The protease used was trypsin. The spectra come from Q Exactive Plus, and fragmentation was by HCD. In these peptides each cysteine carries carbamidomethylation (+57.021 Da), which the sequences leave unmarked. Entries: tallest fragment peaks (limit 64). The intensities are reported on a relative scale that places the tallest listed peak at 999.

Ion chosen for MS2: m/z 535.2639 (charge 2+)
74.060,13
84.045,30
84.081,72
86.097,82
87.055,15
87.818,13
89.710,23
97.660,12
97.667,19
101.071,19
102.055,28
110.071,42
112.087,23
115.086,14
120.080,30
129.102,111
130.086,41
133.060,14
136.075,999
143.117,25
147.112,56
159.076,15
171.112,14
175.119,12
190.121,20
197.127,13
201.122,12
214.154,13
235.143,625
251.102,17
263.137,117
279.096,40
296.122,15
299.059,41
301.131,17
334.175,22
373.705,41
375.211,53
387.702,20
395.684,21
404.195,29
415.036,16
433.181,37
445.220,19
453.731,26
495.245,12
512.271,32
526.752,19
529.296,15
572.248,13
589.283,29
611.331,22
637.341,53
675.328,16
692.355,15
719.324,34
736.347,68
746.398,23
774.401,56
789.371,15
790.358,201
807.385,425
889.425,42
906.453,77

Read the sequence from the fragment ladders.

The neutral mass of the precursor (m/z 535.2639, 2+) is 1068.513 Da.

y ladder, read from the C-terminal end, beginning with water plus a proton (19.018):
y1 133.060: +114.042 = N
y2 296.122: +163.062 = Y
y3 433.181: +137.059 = H
y4 589.283: +156.102 = R
y5 736.347: +147.064 = F
y6 807.385: +71.038 = A
y7 906.453: +99.068 = V
Last y ion to MH+: 163.07 = Y

The b-ion series, read from the N-terminus, with a start of 1.007 (one proton):
b2 263.137: +262.130 = possibly V + Y
b3 334.175: +71.038 = A
b5 637.341: +303.166 = possibly F + R
b6 774.401: +137.060 = H
From the last b ion to the whole peptide (MH+, less water): 277.11 = possibly N + Y

The match is the peptide YVAFRHYN. Its calculated mass is 1068.514 Da.

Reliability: very strong
Marked peaks:
133.060  y1
296.122  y2
433.181  y3
589.283  y4
736.347  y5
807.385  y6
404.195  y6^2+
906.453  y7
453.731  y7^2+
263.137  b2
334.175  b3
637.341  b5
774.401  b6
387.702  b6^2+
279.096  y2-NH3
572.248  y4-NH3
719.324  y5-NH3
790.358  y6-NH3
395.684  y6-NH3^2+
889.425  y7-NH3
445.220  y7-NH3^2+
235.143  a2
526.752  prec-NH3^2+
143.117  int. VA-CO
171.112  int. VA
301.131  int. HY
375.211  int. AFR
512.271  int. AFRH
87.055  imm(N)
110.071  imm(H)
112.087  imm(R-NH3)
120.080  imm(F)
136.075  imm(Y)